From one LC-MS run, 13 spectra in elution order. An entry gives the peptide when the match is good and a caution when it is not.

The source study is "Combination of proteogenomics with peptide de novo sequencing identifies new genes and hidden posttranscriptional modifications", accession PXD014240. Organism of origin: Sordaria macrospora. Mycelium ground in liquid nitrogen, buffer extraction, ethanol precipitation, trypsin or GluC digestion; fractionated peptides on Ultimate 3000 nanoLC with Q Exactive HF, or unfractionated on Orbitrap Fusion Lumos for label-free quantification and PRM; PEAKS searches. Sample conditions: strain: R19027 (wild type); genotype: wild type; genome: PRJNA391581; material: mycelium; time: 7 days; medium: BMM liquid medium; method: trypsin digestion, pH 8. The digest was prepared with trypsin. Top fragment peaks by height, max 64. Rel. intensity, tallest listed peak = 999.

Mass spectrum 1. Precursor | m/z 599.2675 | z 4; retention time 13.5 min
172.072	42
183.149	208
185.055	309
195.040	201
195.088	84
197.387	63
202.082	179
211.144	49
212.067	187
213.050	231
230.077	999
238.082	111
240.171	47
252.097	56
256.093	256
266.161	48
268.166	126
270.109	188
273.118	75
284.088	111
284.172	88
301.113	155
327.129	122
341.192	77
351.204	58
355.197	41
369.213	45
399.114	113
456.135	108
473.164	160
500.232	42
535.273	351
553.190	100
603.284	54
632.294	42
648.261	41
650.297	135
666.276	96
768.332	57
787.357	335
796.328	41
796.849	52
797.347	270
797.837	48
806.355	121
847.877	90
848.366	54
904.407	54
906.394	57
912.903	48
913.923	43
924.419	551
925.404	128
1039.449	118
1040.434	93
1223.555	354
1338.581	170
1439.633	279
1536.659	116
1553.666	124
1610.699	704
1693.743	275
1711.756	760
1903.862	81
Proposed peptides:
1. DNAN[Deamidated]GPLTGNTDALDHHDGHGHK, probability 98%
Mods: deamidation on N4 | Calculated monoisotopic mass: 2393.0381 Da | Mass error: +1.2 ppm | Bond coverage: 16 of 22 | Measured neutral mass: 2393.041 Da
Fragment assignments: {"b2": 230.077, "y16": 1711.756, "y15": 1610.699, "y8": 924.419, "y11": 1223.555, "y5": 535.273, "y7": 787.357, "y13": 1439.633, "y16-H2O": 1693.743, "y15-NH3++": 797.347, "b2-NH3": 213.050, "internal-PL-CO": 183.149, "internal-N[Deamidated]GP": 270.109, "b2-H2O": 212.067, "a2": 202.082, "y12": 1338.581, "b5": 473.164, "b3": 301.113, "y6": 650.297, "internal-GPL": 268.166, "y14": 1553.666, "y9": 1039.449, "y14-NH3": 1536.659, "b4-NH3": 399.114, "b3-NH3": 284.088, "b5-NH3": 456.135, "b6-NH3": 553.190, "b7-NH3": 666.276, "y16-NH3++": 847.877, "y2": 284.172, "internal-GH": 195.088, "y18-H2O": 1903.862, "y3": 341.192, "a3": 273.118, "y14-H2O++": 768.332, "y8-H2O": 906.394, "y17-NH3++": 904.407, "y11-H2O++": 603.284, "y15-H2O++": 796.849, "internal-PL": 211.144, "y2-H2O": 266.161, "internal-GPLT": 369.213, "y6-H2O": 632.294, "internal-GN": 172.072}

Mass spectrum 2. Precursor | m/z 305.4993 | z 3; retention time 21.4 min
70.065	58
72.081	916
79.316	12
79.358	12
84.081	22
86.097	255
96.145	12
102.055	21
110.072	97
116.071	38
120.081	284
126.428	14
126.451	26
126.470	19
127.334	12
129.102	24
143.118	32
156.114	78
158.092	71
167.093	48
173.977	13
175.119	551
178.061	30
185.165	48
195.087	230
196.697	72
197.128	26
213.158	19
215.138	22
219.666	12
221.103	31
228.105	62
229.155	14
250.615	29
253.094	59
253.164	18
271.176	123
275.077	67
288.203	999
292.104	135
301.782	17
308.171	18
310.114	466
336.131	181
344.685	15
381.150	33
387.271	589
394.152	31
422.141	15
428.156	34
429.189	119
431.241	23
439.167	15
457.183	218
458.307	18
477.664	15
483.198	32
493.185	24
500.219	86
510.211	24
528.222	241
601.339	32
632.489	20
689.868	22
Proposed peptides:
1. GHDFAVLR, probability 99%
Mods: none | Calculated monoisotopic mass: 913.4770 Da | Mass error: -1.0 ppm | Bond coverage: 6 of 7 | Measured neutral mass: 913.476 Da
Fragment assignments: {"y2": 288.203, "immonium V": 72.081, "y3": 387.271, "y1": 175.119, "b3": 310.114, "immonium F": 120.081, "immonium L/I": 86.097, "b5": 528.222, "b2": 195.087, "b4": 457.183, "b3-H2O": 292.104, "y2-NH3": 271.176, "a4": 429.189, "immonium H": 110.072, "y1-NH3": 158.092, "internal-HD": 253.094, "a2": 167.093, "internal-VL-CO": 185.165, "b5-H2O": 510.211, "internal-VL": 213.158, "y4": 458.307}

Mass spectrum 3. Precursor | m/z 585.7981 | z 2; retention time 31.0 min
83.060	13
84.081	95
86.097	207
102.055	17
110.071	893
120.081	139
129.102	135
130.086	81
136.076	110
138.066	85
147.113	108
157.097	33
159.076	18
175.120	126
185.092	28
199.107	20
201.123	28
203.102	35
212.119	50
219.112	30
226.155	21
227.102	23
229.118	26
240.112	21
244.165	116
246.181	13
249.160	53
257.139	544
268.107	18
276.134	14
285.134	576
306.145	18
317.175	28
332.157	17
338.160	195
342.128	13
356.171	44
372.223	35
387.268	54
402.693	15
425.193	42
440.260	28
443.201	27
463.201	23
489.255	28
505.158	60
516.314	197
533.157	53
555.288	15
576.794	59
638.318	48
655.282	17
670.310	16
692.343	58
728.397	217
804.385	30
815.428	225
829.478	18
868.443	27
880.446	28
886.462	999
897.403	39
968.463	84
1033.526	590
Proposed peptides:
1. HFASPDELVR, probability 99%
Mods: none | Calculated monoisotopic mass: 1169.5829 Da | Mass error: -1.1 ppm | Bond coverage: 8 of 9 | Measured neutral mass: 1169.582 Da
Fragment assignments: {"y8": 886.462, "immonium H": 110.071, "y9": 1033.526, "b2": 285.134, "a2": 257.139, "y7": 815.428, "y6": 728.397, "immonium L/I": 86.097, "y4": 516.314, "b3-H2O": 338.160, "immonium F": 120.081, "y1": 175.120, "parent-H2O++": 576.794, "y3": 387.268, "b3": 356.171, "b4-H2O": 425.193, "b8": 897.403, "internal-SP-CO": 157.097, "internal-FA": 219.112, "internal-SP": 185.092, "y8-H2O": 868.443, "b4": 443.201, "internal-FAS": 306.145, "internal-AS": 159.076, "immonium E": 102.055, "b6": 655.282, "internal-PDE": 342.128}

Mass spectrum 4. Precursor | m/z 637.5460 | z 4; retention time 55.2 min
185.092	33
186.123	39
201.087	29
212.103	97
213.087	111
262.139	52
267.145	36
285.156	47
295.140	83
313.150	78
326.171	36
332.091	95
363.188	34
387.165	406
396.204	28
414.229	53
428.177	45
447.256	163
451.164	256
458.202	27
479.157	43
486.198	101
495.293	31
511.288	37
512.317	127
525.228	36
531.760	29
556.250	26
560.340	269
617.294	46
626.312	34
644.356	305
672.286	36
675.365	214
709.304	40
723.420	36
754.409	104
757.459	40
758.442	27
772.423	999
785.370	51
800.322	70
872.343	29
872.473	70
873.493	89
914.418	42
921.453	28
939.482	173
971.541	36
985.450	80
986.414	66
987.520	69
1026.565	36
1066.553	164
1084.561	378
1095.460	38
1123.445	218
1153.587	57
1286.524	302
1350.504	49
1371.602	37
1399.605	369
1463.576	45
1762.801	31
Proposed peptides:
1. SD[Dehydrated]M[Oxidation]FAENAWHYIPGGTPDLGKDK, probability 30%
2. S[Dehydrated]DM[Oxidation]FAENAWHYIPGGTPDLGKDK, probability 5%
The fragments leave the site open.
Measured neutral mass: 2546.155 Da
Fragment assignments under the best match: {"y7": 772.423, "y11": 1084.561, "b12-CH4SO": 1399.605, "b11-CH4SO": 1286.524, "y5": 560.340, "a4": 451.164, "y6": 675.365, "y11-H2O": 1066.553, "y4": 447.256, "y7-H2O": 754.409, "b5-CH4SO": 486.198, "internal-PGG": 212.103, "b3": 332.091, "internal-PGGT": 313.150, "b8-CH4SO": 800.322, "y2": 262.139, "b4": 479.157, "internal-PDLGK": 511.288, "internal-PGGTPD": 525.228, "internal-PDL": 326.171, "internal-PDLGKD": 626.312}

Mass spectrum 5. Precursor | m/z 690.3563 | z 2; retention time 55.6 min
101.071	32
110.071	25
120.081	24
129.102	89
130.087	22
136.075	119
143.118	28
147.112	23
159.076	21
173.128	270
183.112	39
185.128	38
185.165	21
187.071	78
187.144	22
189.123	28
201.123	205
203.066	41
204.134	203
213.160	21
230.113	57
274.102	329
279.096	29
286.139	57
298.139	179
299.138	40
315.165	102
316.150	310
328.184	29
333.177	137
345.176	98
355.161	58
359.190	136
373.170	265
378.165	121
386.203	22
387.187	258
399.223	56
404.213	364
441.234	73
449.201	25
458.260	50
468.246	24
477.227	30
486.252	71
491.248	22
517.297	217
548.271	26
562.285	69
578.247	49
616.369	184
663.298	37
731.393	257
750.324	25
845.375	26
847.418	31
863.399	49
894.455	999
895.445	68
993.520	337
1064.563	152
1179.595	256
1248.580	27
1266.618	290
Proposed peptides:
1. ISN[Deamidated]AVYDVIAEGK, probability 99%
Mods: deamidation on N3 | Calculated monoisotopic mass: 1378.6980 Da | Mass error: +0.0 ppm | Bond coverage: 12 of 12 | Measured neutral mass: 1378.698 Da
Fragment assignments: {"y8": 894.455, "y4": 404.213, "y9": 993.520, "internal-SN[Deamidated]A": 274.102, "b3": 316.150, "y12": 1266.618, "a2": 173.128, "internal-SN[Deamidated]AV": 373.170, "b4": 387.187, "y7": 731.393, "y11": 1179.595, "y5": 517.297, "b2": 201.123, "y2": 204.134, "y6": 616.369, "b3-H2O": 298.139, "y10": 1064.563, "y3": 333.177, "a4": 359.190, "internal-VYD": 378.165, "immonium Y": 136.075, "y3-H2O": 315.165, "y1-H2O": 129.102, "internal-N[Deamidated]A": 187.071, "b5": 486.252, "internal-N[Deamidated]AV": 286.139, "internal-DVIA": 399.223, "a5": 458.260, "internal-SN[Deamidated]": 203.066, "b2-H2O": 183.112, "internal-IA": 185.128, "internal-DVI": 328.184, "internal-YD": 279.096, "internal-N[Deamidated]AVY": 449.201, "b5-H2O": 468.246, "y1": 147.112, "y1-NH3": 130.087, "y4-H2O": 386.203, "internal-YDVI": 491.248, "internal-VI-CO": 185.165, "internal-N[Deamidated]A-CO": 159.076, "internal-VI": 213.160}

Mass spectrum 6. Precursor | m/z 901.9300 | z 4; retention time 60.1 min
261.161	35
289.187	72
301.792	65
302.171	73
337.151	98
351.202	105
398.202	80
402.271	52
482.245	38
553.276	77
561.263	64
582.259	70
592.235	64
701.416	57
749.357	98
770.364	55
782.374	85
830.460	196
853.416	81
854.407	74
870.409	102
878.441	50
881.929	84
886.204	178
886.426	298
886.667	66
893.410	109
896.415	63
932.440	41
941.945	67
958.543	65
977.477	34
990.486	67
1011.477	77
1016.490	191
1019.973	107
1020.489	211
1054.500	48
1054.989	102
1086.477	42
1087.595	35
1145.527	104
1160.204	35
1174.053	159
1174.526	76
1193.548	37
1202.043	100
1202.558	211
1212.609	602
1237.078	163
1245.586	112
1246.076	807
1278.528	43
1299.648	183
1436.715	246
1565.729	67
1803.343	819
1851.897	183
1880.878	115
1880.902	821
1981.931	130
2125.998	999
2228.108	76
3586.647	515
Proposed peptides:
1. KPSGGDVEM[Oxidation]TTEETFKTDAEFEAEKEAEVLAAK isolated at M+1, probability 60%
Measured neutral mass: 3603.691 Da (M+1 peak)
Fragment assignments: {"y8": 830.460, "y3": 289.187, "y9": 958.543, "y7": 701.416, "b8": 770.364, "y4": 402.271, "y10": 1087.595}

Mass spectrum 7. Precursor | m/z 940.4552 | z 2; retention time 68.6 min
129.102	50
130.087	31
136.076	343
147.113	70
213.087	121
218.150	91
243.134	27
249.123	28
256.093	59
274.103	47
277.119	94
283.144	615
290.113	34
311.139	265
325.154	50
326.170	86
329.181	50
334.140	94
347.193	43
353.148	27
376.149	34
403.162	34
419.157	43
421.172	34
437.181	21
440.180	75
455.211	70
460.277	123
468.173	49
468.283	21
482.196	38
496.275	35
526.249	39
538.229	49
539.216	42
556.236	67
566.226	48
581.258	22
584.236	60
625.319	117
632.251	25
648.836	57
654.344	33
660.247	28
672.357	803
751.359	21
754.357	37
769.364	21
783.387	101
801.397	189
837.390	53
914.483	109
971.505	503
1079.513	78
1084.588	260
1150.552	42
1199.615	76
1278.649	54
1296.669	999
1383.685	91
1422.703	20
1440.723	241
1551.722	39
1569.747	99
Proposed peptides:
1. YFEGSPDLGLEPDLEAK, probability 99%
Mods: none | Calculated monoisotopic mass: 1878.8887 Da | Mass error: +3.8 ppm | Bond coverage: 13 of 16 | Measured neutral mass: 1878.896 Da
Fragment assignments: {"y12": 1296.669, "y6": 672.357, "a2": 283.144, "y9": 971.505, "immonium Y": 136.076, "b2": 311.139, "y10": 1084.588, "y14": 1440.723, "y7": 801.397, "y4": 460.277, "internal-PD": 213.087, "internal-PDLGLE": 625.319, "y8": 914.483, "y7-H2O": 783.387, "internal-FEG": 334.140, "internal-FE": 277.119, "y2": 218.150, "internal-PDL": 326.170, "b10": 1079.513, "y11": 1199.615, "b3": 440.180, "y1": 147.113, "internal-LEPD": 455.211, "a5": 556.236, "b5": 584.236, "internal-EGS-H2O": 256.093, "y12++": 648.836, "y12-H2O": 1278.649, "y3-H2O": 329.181, "y1-H2O": 129.102, "b5-H2O": 566.226, "internal-EGS": 274.103, "y3": 347.193, "internal-PDLEA": 526.249, "internal-PDLGL": 496.275, "internal-FEGS": 421.172, "y6-H2O": 654.344, "y1-NH3": 130.087, "internal-FE-CO": 249.123, "internal-LE": 243.134, "y14-H2O": 1422.703}

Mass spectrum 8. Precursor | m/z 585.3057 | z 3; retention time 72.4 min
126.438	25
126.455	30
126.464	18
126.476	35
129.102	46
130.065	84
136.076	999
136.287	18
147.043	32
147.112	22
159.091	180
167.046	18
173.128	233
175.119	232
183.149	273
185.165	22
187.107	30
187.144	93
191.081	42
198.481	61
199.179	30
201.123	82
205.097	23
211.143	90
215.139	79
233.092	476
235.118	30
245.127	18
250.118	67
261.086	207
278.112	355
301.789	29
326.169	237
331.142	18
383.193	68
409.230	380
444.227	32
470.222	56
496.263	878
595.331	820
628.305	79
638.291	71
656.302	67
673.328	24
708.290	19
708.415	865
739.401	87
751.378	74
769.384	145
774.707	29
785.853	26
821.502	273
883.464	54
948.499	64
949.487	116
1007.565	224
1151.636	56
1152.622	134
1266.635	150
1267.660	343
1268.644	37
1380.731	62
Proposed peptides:
1. YNPLN[Deamidated]GSWLLVSPHR, probability 90%
Mods: deamidation on N5 | Calculated monoisotopic mass: 1752.8948 Da | Mass error: +0.3 ppm | Bond coverage: 9 of 14 | Measured neutral mass: 1752.895 Da
Fragment assignments: {"immonium Y": 136.076, "y4": 496.263, "y6": 708.415, "y5": 595.331, "y3": 409.230, "b2": 278.112, "y7": 821.502, "internal-PL-CO": 183.149, "internal-PLN[Deamidated]": 326.169, "y1": 175.119, "y8": 1007.565, "b2-NH3": 261.086, "immonium W": 159.091, "internal-PL": 211.143, "internal-PLN[Deamidated]G": 383.193, "a2": 250.118, "internal-PLN[Deamidated]GSW": 656.302, "y10": 1151.636, "internal-PLN[Deamidated]GS": 470.222, "internal-GSWL": 444.227, "internal-VS": 187.107, "internal-PH": 235.118, "internal-GSW": 331.142}

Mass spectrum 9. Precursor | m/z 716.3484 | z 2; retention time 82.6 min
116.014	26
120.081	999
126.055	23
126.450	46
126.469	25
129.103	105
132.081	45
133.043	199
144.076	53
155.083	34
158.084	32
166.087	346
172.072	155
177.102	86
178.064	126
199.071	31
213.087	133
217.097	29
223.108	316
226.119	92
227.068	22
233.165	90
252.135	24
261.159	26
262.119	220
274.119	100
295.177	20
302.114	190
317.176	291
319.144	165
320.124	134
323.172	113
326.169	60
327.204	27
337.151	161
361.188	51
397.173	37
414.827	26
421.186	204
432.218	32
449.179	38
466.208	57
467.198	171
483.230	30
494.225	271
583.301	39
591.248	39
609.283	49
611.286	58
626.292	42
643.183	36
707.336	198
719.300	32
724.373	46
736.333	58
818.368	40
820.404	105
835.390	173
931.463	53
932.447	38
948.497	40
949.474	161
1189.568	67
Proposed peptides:
1. AGPPPSDNVLFNGF, probability 99%
Mods: none | Calculated monoisotopic mass: 1430.6830 Da | Mass error: -0.5 ppm | Bond coverage: 7 of 13 | Measured neutral mass: 1430.682 Da
Fragment assignments: {"immonium F": 120.081, "y1": 166.087, "y2": 223.108, "internal-PPPSD": 494.225, "internal-FN": 262.119, "b9": 835.390, "y4-NH3": 467.198, "y3": 337.151, "internal-NG": 172.072, "y3-NH3": 320.124, "b4": 323.172, "b3": 226.119, "internal-LF-CO": 233.165, "b8": 736.333, "y4-H2O": 466.208, "internal-NG-CO": 144.076, "b9-NH3": 818.368, "internal-PPSD": 397.173, "internal-GP": 155.083, "b8-NH3": 719.300, "internal-NVL": 327.204, "internal-LF": 261.159, "internal-GPP": 252.135, "a4": 295.177}

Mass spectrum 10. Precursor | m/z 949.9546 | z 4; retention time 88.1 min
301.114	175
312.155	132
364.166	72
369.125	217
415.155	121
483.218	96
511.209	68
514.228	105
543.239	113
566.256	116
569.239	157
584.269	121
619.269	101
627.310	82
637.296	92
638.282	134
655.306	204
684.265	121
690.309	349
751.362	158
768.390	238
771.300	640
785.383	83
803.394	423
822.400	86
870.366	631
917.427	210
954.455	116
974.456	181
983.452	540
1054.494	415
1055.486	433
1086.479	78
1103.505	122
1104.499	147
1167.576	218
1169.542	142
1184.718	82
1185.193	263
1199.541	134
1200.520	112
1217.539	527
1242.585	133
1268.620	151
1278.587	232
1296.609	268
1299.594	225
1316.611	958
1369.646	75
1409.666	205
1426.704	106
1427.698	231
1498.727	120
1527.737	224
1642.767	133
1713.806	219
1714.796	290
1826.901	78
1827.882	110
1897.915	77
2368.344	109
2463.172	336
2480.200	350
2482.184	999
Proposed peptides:
1. FPSESAAINGENVPVDGNTAIADTGTTLALVSDTVC[Cysteinyl]K, probability 90%
Mods: cysteinylation on C36 | Calculated monoisotopic mass: 3795.7819 Da | Mass error: +1.9 ppm | Bond coverage: 23 of 36 | Measured neutral mass: 3795.789 Da
Fragment assignments: {"b13": 1316.611, "y6": 771.300, "y7": 870.366, "y8": 983.452, "b12": 1217.539, "b8": 803.394, "y9": 1054.494, "b7": 690.309, "y24-H2O": 2463.172, "y16 13C": 1714.796, "b13-NH3": 1299.594, "y14": 1527.737, "y16": 1713.806, "y10": 1167.576, "y2": 369.125, "b9": 917.427, "y13-NH3": 1409.666, "b10": 974.456, "internal-NGE": 301.114, "y4": 569.239, "y11": 1268.620, "b11 13C": 1104.499, "b12-H2O": 1199.541, "y15": 1642.767, "internal-PVD": 312.155, "b11": 1103.505, "internal-PVDGNT": 584.269, "y5": 684.265, "internal-NGEN": 415.155, "internal-PSESAA": 543.239, "b12-NH3": 1200.520, "y13": 1426.704, "b6": 619.269, "y8-H2O++": 483.218, "b8-H2O": 785.383, "y17": 1826.901, "b11-NH3": 1086.479, "y18": 1897.915}

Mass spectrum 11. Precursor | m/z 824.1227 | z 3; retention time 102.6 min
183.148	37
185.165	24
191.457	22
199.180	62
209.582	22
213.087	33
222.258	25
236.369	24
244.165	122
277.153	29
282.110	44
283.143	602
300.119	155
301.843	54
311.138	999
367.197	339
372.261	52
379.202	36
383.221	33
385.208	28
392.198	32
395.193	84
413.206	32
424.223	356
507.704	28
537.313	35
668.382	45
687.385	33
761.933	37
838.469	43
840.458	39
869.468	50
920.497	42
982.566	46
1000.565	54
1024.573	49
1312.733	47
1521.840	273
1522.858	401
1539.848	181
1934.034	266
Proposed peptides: unidentified
Measured neutral mass: 2469.346 Da

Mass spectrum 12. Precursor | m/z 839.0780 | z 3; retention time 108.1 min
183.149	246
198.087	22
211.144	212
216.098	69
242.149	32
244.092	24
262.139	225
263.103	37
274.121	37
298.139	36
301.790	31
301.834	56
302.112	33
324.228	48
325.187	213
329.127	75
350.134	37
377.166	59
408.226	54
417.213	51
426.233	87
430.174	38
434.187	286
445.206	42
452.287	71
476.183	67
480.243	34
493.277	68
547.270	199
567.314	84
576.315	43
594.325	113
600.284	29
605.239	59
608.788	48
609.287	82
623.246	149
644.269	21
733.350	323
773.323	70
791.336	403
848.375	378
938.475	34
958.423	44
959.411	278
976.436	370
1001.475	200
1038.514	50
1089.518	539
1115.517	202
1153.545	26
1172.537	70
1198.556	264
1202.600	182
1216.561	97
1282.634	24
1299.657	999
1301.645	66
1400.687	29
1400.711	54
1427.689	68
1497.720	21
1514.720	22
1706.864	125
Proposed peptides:
1. FN[Deamidated]SLC[Carbamidomethyl]PAPLNTPLLQDWLGDDK, probability 98%
Mods: deamidation on N2 and carbamidomethylation on C5 | Calculated monoisotopic mass: 2514.2101 Da | Mass error: +0.8 ppm | Bond coverage: 16 of 21 | Measured neutral mass: 2514.212 Da
Fragment assignments: {"y11": 1299.657, "y9": 1089.518, "b7": 791.336, "y7": 848.375, "y8": 976.436, "y6": 733.350, "y4": 434.187, "y8-NH3": 959.411, "b11-H2O": 1198.556, "internal-PL-CO": 183.149, "y2": 262.139, "internal-PLN": 325.187, "internal-PL": 211.144, "b10": 1115.517, "b9": 1001.475, "y5": 547.270, "y10": 1202.600, "b5": 623.246, "y15-H2O": 1706.864, "internal-PAPLNT": 594.325, "b11": 1216.561, "internal-PLNT": 426.233, "internal-PLLQD": 567.314, "internal-C[Carbamidomethyl]PA": 329.127, "internal-PLLQ": 452.287, "b7-H2O": 773.323, "internal-NT": 216.098, "internal-PAPLN": 493.277, "internal-N[Deamidated]SLC[Carbamidomethyl]": 476.183, "b5-H2O": 605.239, "y3": 377.166, "y12": 1400.711, "internal-PLL": 324.228, "y8-H2O": 958.423, "b4-H2O": 445.206, "internal-QDW": 430.174, "b2": 263.103, "internal-LC[Carbamidomethyl]": 274.121, "b3": 350.134, "y17-NH3++": 938.475, "internal-DW": 302.112, "internal-LQ": 242.149, "y11-NH3": 1282.634, "internal-QD": 244.092, "internal-NT-H2O": 198.087, "y13-NH3": 1497.720}

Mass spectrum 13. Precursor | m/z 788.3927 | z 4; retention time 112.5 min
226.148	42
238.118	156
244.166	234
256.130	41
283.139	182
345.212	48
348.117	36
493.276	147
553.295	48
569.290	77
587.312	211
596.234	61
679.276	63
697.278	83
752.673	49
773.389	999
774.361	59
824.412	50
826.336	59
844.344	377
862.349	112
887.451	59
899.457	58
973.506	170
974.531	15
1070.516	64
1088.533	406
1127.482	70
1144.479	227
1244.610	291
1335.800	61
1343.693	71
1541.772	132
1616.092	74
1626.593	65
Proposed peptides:
1. N[Deamidated]SYTFTFPNAPLPSAPTVGVDSIWNQTPK, probability 90%
Mods: deamidation on N1 | Calculated monoisotopic mass: 3149.5346 Da | Mass error: +2.3 ppm | Bond coverage: 11 of 28 | Measured neutral mass: 3149.542 Da
Fragment assignments: {"y6": 773.389, "y9": 1088.533, "b7-H2O": 844.344, "y11": 1244.610, "y2": 244.166, "b10": 1144.479, "y5": 587.312, "internal-PNA": 283.139, "y8": 973.506, "internal-PSA-H2O": 238.118, "internal-PNAPL": 493.276, "y14": 1541.772, "b7": 862.349, "b6-H2O": 697.278, "internal-PTVGVD": 569.290, "y12": 1343.693, "b10-NH3": 1127.482, "y9-H2O": 1070.516, "b5-H2O": 596.234, "internal-PSAPTV": 553.295, "y3": 345.212, "internal-PSA": 256.130, "b3-H2O": 348.117}